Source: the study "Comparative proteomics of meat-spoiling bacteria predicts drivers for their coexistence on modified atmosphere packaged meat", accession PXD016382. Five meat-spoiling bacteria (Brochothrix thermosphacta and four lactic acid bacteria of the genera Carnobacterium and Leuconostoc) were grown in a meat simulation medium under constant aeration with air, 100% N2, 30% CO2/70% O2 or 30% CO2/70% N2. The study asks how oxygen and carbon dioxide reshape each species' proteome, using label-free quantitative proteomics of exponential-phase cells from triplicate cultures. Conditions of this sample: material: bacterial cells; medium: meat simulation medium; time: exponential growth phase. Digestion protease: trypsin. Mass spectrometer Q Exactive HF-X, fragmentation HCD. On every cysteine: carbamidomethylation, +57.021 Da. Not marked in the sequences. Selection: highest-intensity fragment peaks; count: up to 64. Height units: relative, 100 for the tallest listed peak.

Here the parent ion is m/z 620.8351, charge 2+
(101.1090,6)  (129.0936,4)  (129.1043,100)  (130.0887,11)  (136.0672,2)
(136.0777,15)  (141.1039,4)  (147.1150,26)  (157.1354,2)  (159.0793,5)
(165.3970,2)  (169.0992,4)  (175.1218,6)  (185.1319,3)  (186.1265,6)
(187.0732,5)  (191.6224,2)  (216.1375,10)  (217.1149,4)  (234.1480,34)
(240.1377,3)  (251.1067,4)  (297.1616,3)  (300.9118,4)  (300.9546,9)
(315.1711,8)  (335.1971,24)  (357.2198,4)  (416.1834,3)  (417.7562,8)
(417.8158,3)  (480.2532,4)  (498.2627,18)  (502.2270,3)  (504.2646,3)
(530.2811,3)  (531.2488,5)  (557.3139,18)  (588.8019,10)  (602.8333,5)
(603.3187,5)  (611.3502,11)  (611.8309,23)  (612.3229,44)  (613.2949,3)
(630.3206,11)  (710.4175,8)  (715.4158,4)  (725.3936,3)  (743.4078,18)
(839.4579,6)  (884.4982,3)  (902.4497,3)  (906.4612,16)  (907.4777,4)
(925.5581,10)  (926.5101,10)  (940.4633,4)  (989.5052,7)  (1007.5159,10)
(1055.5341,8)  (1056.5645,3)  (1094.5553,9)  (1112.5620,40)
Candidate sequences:
1. KGESEVLYTSK	99%
Molecular formula: C54H89N13O20; Calculated monoisotopic mass: 1239.6347 Da; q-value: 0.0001; From protein: DUF916 and DUF3324 domain-containing protein (RAK27_13210, A0AAW9K4E7); Protein positions: 233-243; Protein's organism: Carnobacterium maltaromaticum
Peak assignments:
(101.1090,6) [a1]  (129.0936,4) [unknown]  (129.1043,100) [y1-H2O]  (130.0887,11) [y1-NH3]  (136.0672,2) [unknown]
(136.0777,15) [imm(Y)]  (141.1039,4) [unknown]  (147.1150,26) [y1]  (157.1354,2) [unknown]  (159.0793,5) [int GE-CO]
(165.3970,2) [unknown]  (169.0992,4) [b2-NH3]  (175.1218,6) [unknown]  (185.1319,3) [unknown]  (186.1265,6) [b2]
(187.0732,5) [int GE]  (191.6224,2) [unknown]  (216.1375,10) [y2-H2O]  (217.1149,4) [unknown]  (234.1480,34) [y2]
(240.1377,3) [unknown]  (251.1067,4) [unknown]  (297.1616,3) [b3-H2O]  (300.9118,4) [unknown]  (300.9546,9) [unknown]
(315.1711,8) [b3]  (335.1971,24) [y3]  (357.2198,4) [unknown]  (416.1834,3) [unknown]  (417.7562,8) [unknown]
(417.8158,3) [unknown]  (480.2532,4) [y4-H2O]  (498.2627,18) [y4]  (502.2270,3) [unknown]  (504.2646,3) [b9 2+]
(530.2811,3) [unknown]  (531.2488,5) [b5]  (557.3139,18) [unknown]  (588.8019,10) [unknown]  (602.8333,5) [unknown]
(603.3187,5) [unknown]  (611.3502,11) [y5]  (611.8309,23) [prec-H2O 2+]  (612.3229,44) [prec-NH3 2+]  (613.2949,3) [b6-NH3]
(630.3206,11) [b6]  (710.4175,8) [y6]  (715.4158,4) [unknown]  (725.3936,3) [b7-H2O]  (743.4078,18) [b7]
(839.4579,6) [y7]  (884.4982,3) [unknown]  (902.4497,3) [unknown]  (906.4612,16) [b8]  (907.4777,4) [unknown]
(925.5581,10) [unknown]  (926.5101,10) [unknown]  (940.4633,4) [unknown]  (989.5052,7) [b9-H2O]  (1007.5159,10) [b9]
(1055.5341,8) [y9]  (1056.5645,3) [unknown]  (1094.5553,9) [b10]  (1112.5620,40) [y10]